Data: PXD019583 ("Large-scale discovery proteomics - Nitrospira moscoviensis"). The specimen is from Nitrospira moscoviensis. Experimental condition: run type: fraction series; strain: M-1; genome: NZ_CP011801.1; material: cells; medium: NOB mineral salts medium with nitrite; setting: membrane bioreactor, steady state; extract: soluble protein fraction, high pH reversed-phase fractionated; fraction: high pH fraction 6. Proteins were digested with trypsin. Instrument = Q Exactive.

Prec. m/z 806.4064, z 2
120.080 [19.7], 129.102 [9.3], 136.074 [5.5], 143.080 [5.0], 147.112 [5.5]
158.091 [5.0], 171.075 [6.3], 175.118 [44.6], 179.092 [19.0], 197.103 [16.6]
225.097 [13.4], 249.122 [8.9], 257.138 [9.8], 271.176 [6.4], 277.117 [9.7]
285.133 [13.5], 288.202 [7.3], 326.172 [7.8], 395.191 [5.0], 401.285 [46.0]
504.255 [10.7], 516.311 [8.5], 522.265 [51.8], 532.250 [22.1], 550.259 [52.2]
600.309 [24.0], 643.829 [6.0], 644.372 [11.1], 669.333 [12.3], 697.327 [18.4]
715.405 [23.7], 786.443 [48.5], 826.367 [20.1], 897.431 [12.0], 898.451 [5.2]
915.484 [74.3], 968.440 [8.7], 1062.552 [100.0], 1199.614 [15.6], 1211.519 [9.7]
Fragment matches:
| m/z | ion |
|---|---|
| 175.118 | y1+ |
| 288.202 | y2+ |
| 401.285 | y3+ |
| 516.311 | y4+ |
| 644.372 | y5+ |
| 715.405 | y6+ |
| 786.443 | y7+ |
| 915.484 | y8+ |
| 1062.552 | y9+ |
| 1199.614 | y10+ |
| 600.309 | y10++ |
| 643.829 | y11++ |
| 326.172 | b3+ |
| 550.259 | b5+ |
| 697.327 | b6+ |
| 826.367 | b7+ |
| 968.440 | b9+ |
| 1211.519 | b11+ |
| 158.091 | y1-NH3+ |
| 271.176 | y2-NH3+ |
| 898.451 | y8-NH3+ |
| 395.191 | b4-H2O+ |
| 532.250 | b5-H2O+ |
| 522.265 | a5+ |
| 669.333 | a6+ |
| 143.080 | internal AA |
| 197.103 | internal SH-CO |
| 225.097 | internal SH |
| 249.122 | internal FE-CO |
| 257.138 | internal HF-CO |
| 277.117 | internal FE |
| 285.133 | internal HF |
| 120.080 | Imm-F |
Proposed sequence: (-17.03)-QLTSHFEAAQDLLR (0.99)
Modifications: cyclisation to pyroglutamate on the N-terminus | Calculated mass: 1610.8053 Da | Precursor error: -4.4 ppm | Explained intensity: 91% | Bonds covered: 11 of 13 | Species: Nitrospira moscoviensis